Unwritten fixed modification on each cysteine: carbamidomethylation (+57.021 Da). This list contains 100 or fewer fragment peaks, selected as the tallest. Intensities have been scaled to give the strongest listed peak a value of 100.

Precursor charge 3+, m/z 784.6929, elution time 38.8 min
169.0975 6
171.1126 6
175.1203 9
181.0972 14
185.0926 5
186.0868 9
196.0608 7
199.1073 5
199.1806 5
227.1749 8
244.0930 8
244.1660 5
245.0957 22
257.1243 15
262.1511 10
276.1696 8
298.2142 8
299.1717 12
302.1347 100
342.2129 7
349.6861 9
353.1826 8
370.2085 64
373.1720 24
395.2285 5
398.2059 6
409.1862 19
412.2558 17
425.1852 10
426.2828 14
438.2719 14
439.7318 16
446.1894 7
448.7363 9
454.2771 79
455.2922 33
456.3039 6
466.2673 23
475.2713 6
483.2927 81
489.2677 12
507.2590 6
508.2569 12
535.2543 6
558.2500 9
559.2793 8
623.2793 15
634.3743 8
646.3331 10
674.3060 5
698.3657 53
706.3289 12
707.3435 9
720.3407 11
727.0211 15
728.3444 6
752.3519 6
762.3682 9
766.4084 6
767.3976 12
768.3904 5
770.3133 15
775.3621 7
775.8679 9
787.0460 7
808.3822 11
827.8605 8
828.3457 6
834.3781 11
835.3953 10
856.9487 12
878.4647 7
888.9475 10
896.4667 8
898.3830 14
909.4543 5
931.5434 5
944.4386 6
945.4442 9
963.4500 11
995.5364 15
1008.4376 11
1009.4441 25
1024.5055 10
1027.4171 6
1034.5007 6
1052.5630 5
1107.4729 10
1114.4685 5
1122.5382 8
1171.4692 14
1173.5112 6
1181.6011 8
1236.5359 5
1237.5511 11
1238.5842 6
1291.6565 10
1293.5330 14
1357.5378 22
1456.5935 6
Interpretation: RTPVPM[Oxidation]PTVGEGSEQMDVM[Dioxidation]SR
Assignment confidence: 0.75
Not ruled out: RTPVPM[Oxidation]PTVGEGSEQM[Dioxidation]DVMSR, probability 0.10
The doubt is over which residue is modified.
Protein match: ATP-dependent Clp protease proteolytic subunit (clpP, D7G5V8) | Measured neutral mass: 2351.057 Da
Interpreted peaks (best match): 175.12 y1, 244.09 internal GEG, 262.15 y2, 276.17 b5²⁺, 349.69 b6²⁺, 395.23 internal TPVP, 398.21 b7²⁺, 425.19 y3, 426.28 a4, 439.73 b8-H2O²⁺, 448.74 b8²⁺, 454.28 b4, 489.27 b9-H2O²⁺, 698.37 b6, 770.31 y6, 827.86 y15²⁺, 878.46 b8-H2O, 896.47 b8, 898.38 y7, 931.54 b9-CH4SO, 995.54 b9, 1027.42 y8, 1052.56 b10, 1114.47 y9, 1171.47 y10, 1181.60 b11, 1357.54 y12, 1456.59 y13

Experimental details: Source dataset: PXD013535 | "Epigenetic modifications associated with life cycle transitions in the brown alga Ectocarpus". The analysed material came from Ectocarpus siliculosus. Recorded for this sample: strain: Ec32; material: histones from isolated nuclei; extract: acid-extracted histones, SDS-PAGE gel band, protease digest. The proteins had been digested by trypsin. How were the spectra acquired? On Q Exactive HF-X, using HCD.